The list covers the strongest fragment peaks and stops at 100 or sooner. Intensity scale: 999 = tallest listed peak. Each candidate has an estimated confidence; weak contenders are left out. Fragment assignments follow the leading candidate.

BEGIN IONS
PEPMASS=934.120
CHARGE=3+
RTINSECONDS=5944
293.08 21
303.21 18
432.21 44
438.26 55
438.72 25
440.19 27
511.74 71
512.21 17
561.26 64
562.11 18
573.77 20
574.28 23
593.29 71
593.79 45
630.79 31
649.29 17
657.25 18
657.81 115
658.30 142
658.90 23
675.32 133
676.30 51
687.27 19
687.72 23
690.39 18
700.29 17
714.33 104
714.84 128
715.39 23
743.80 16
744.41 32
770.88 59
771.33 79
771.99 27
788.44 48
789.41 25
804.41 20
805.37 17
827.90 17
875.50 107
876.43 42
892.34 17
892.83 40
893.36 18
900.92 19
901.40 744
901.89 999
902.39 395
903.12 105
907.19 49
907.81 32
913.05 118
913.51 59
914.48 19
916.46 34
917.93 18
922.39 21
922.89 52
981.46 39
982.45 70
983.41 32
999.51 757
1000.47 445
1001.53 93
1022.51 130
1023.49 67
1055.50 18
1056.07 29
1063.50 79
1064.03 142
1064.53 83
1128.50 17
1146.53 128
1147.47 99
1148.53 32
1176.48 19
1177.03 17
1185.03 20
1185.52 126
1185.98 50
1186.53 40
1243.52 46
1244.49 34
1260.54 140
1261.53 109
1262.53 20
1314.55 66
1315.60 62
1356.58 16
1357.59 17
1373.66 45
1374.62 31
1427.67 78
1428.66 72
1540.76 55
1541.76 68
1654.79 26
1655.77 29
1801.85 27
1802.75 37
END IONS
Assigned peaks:
303.21: y2+
432.21: y3+
561.26: y4+
675.32: y5+
788.44: y6+
902.39: y7+
999.51: y8+
1146.53: y9+
573.77: y9++
1260.54: y10+
630.79: y10++
1373.66: y11+
1056.07: y17++
690.39: b3+
804.41: b4+
875.50: b5+
1022.51: b6+
1314.55: b8+
657.81: b8++
1427.67: b9+
714.84: b9++
1540.76: b10+
770.88: b10++
1654.79: b11+
1801.85: b12+
901.89: b12++
1064.03: b15++
658.30: y5-NH3+
981.46: y8-H2O+
982.45: y8-NH3+
1243.52: y10-NH3+
1185.52: b7+ or b17++
562.11: y4+ isotope
676.30: y5+ isotope
789.41: y6+ isotope
876.43: b5+ isotope
983.41: y8-NH3+ isotope
1000.47: y8+ isotope
1023.49: b6+ isotope
1147.47: y9+ isotope
1244.49: y10-NH3+ isotope
1261.53: y10+ isotope
1315.60: b8+ isotope
1374.62: y11+ isotope
1428.66: b9+ isotope
1655.77: b11+ isotope
Top candidate: [TMTpro]-EQQNAFYEILNM[Oxidation]PNLNEEQR
Assignment confidence: 0.99
Modifications: a TMTpro tag on the N-terminus and oxidation on M12
Chemical formula: C114[13C]7H187N31[15N]2O41S
Calculated monoisotopic mass: 2799.3458 Da
Intensity explained: 66%
Bonds covered: 15 of 19
Species: Staphylococcus aureus
Neutral mass: 2799.338 Da

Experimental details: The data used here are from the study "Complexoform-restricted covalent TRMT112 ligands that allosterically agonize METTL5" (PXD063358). The sample was sourced from Homo sapiens. Ramos cells treated with competitors (50 µM, 3 h) then alkyne probes (10 µM, 1 h); lysate click-conjugated to biotin-azide, streptavidin-enriched, on-bead trypsin digest, TMT labelled, fractionated; C18 nanoLC, Orbitrap MS3-based TMT quantification. Protein cleavage by trypsin. Spectra were acquired by CID fragmentation. Expect fragment mass errors of up to 0.5 m/z.